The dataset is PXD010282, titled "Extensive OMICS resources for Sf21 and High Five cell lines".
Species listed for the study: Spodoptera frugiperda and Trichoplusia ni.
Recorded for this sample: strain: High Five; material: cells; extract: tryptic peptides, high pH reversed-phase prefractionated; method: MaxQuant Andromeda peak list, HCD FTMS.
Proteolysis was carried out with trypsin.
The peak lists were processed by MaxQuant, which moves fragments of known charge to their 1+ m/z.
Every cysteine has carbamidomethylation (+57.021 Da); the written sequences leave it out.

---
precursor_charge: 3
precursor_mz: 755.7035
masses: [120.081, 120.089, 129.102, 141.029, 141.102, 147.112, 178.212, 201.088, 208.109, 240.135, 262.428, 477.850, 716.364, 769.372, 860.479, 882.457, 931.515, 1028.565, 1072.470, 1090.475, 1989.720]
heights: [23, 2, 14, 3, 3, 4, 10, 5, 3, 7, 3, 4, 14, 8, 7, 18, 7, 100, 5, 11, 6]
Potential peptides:
1. EKADVEM[+15.9949]AEAFPAEDKVELK [fairly high]
Modified residues: oxidation on M7; Chemical formula: C98H157N23O36S; Backbone bonds with an ion: 5 of 19; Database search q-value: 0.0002; Organism: Trichoplusia ni; Observed mass: 2264.089 Da; Stretches of unproven order: E1-A10, E14-L19
Annotated peaks: y9 1028.565, imm. F 120.081, y1-H2O 129.102, b10 1090.475, y8 931.515, b2-H2O 240.135, y7 860.479, internal AE 201.088, b10-H2O 1072.470, y1 147.112